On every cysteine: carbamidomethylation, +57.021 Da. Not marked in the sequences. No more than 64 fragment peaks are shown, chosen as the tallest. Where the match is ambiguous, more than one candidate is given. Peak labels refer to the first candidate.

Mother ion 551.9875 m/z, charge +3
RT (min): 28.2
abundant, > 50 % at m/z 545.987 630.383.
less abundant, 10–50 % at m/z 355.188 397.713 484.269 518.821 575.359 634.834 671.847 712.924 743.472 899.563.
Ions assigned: 630.383 [y5] | 743.472 [y6] | 899.563 [y8] | 518.821 [y9++] | 575.359 [y10++] | 712.924 [y12++] | 545.987 [parent-H2O+++]
Putative peptide: QTFQLHGVLKQNLK
How sure: 90%
Mods: none; Monoisotopic mass: 1652.9362 Da; Explained intensity: 79%; Bond coverage: 6 of 13; Precursor neutral mass: 1652.941 Da; Order taken from the database: Q1-T2, F3-Q4, G7-V8, K10-K14

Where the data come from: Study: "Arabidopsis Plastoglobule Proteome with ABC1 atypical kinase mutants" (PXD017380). Sampled organism(s): Arabidopsis thaliana. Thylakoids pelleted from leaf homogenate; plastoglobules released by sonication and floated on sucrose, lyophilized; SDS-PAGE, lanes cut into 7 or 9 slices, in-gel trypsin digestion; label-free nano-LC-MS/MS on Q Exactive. Experimental condition: strain: Col-0; time: 2.5 weeks growth; medium: soil, 16 hour photoperiod. Proteins were proteolysed with trypsin. Spectra were acquired on Q Exactive.